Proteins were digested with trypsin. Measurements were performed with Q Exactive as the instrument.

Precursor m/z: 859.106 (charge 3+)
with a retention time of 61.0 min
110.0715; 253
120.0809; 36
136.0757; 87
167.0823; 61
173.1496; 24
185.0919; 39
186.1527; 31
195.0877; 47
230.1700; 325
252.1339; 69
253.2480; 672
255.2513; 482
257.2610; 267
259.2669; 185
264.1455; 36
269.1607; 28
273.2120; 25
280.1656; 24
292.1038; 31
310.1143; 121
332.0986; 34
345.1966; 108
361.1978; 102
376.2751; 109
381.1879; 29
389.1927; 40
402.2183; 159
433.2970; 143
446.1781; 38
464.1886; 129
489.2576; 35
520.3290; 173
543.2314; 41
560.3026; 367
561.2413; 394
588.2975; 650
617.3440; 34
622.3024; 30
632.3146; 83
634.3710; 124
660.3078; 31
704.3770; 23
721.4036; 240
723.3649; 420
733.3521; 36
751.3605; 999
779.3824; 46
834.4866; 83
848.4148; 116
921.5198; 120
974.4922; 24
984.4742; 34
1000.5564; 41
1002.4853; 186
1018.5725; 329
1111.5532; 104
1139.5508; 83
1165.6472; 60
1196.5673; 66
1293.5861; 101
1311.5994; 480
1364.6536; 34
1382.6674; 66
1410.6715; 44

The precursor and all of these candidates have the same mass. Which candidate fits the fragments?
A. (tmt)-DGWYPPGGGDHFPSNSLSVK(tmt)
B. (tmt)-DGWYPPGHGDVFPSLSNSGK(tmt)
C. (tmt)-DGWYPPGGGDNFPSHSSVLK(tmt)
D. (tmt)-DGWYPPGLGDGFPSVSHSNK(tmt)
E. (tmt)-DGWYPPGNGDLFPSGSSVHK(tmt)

The answer is B.

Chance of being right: 0.99
Marked peaks: H immonium at 110.07 | F immonium at 120.08 | Y immonium at 136.08 | internal PS-H2O at 167.08 | internal PS at 185.09 | internal GH at 195.09 | cleaved tag at 230.17 | internal PPG at 252.13 | internal HGD at 310.11 | b1 at 345.20 | y1 at 376.28 | internal PPGH at 389.19 | b2 at 402.22 | y2 at 433.30 | internal PGHGD at 464.19 | y3 at 520.33 | a3 at 560.30 | internal PPGHGD at 561.24 | b3 at 588.30 | y4-NH3 at 617.34 | y4 at 634.37 | y5-NH3 at 704.38 | y5 at 721.40 | a4 at 723.36 | b4-H2O at 733.35 | b4 at 751.36 | y6 at 834.49 | b5 at 848.41 | y7 at 921.52 | a7 at 974.49 | b7-H2O at 984.47 | y8-H2O at 1000.56 | b7 at 1002.49 | y8 at 1018.57 | a8 at 1111.55 | b8 at 1139.55 | y9 at 1165.65 | b9 at 1196.57 | b10-H2O at 1293.59 | b10 at 1311.60 | a11 at 1382.67 | b11 at 1410.67